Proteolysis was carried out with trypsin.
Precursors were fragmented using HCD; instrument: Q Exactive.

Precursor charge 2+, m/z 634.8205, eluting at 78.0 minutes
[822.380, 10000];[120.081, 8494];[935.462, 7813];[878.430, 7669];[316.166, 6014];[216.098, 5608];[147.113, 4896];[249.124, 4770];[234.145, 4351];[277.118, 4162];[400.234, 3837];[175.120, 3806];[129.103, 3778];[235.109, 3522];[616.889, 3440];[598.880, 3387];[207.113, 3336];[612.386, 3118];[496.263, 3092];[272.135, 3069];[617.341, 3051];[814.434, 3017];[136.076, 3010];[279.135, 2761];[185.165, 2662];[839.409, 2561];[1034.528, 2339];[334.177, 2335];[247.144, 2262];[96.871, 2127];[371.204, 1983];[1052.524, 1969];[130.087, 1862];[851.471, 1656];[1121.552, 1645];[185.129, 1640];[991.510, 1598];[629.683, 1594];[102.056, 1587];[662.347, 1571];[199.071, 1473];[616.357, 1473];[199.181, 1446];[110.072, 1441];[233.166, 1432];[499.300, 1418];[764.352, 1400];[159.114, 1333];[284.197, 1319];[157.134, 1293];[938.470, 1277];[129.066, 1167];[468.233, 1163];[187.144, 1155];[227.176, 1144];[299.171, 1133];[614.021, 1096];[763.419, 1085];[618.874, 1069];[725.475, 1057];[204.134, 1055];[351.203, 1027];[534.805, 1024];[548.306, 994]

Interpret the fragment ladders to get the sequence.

The neutral mass calculated from the precursor m/z 634.8205 and charge 2+ is 1267.626 Da.

The y-ion series, read from the C-terminus, with a start of 19.018 (water plus a proton):
y1 147.113: +128.095 = K
y2 234.145: +87.032 = S
y? 548.306: +314.161 = a gap, perhaps K + W
y? 662.347: +114.041 = N
y? 822.380: +160.033 = C(+57.02)
y? 935.462: +113.082 = L/I
y? 1034.528: +99.066 = V
y? 1121.552: +87.024 = S
How far from the last y ion to MH+? 147.08 = F

Beginning at a proton (1.007), read the b ions from the N-terminus:
b2 235.109: +234.102 = a gap, perhaps A + Y, or F + S, or H + P
b3 334.177: +99.068 = V

Putting the steps together: FSVLC(cam)N<314.161>SK. This is not a full sequence. Mass does not tell L from I, so L stands for either.

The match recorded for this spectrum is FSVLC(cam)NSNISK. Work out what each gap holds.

SNI accounts for the 314.161 gap (calc. 314.159).
The whole peptide comes to 1267.623 Da, against 1267.626 measured.

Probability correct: 0.99
Fragment annotation: 120.081 [imm(F)], 129.103 [y1-H2O], 130.087 [y1-NH3], 147.113 [y1], 207.113 [a2], 234.145 [y2], 235.109 [b2], 316.166 [b3-H2O], 334.177 [b3], 468.233 [y8++], 548.306 [y5], 662.347 [y6], 822.380 [y7], 935.462 [y8], 1034.528 [y9], 1121.552 [y10]